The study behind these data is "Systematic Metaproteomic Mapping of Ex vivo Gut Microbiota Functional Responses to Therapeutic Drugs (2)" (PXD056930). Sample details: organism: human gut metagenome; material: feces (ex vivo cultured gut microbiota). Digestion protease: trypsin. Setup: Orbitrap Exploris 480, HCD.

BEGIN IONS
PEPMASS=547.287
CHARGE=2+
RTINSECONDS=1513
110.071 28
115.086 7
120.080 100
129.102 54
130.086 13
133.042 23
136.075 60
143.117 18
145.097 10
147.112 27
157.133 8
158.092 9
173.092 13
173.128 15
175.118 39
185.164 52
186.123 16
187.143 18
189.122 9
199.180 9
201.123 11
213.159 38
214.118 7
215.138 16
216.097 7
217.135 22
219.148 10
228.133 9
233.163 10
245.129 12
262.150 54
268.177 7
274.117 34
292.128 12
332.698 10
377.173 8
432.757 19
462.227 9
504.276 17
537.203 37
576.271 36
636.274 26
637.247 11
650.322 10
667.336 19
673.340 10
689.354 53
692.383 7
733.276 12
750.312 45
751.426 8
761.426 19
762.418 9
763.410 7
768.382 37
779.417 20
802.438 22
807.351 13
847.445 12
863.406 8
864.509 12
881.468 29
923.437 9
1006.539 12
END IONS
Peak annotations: 175.118 [y1 +R]; 462.227 [y4 +GTE]; 576.271 [y5 +N]; 802.438 [y7 +II]; 292.128 [b3 +GSF]; 689.354 [b7]; 158.092 [y1-NH3]; 274.117 [b3-H2O]; 120.080 [imm. F]
Candidate peptides: {"GSFIINGTER": "near certain, 99%"}
Modifications: none
Elemental formula: C47H76N14O16
Theoretical neutral mass: 1092.5564 Da
Explained intensity: 24%
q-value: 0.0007
Neutral mass: 1092.559 Da
Order not shown by the fragments: G1-F3, T8-E9
Further peaks fit a co-eluting peptide: KRPFYSINVC(+57.02)DSR, charge 3, m/z 547.94; its peaks: 262.150 [y2]; 377.173 [y3]; 537.203 [y4]; 636.274 [y5]; 692.383 [b5]; 750.312 [y6]; 779.417 [b6]; 1006.539 [b8]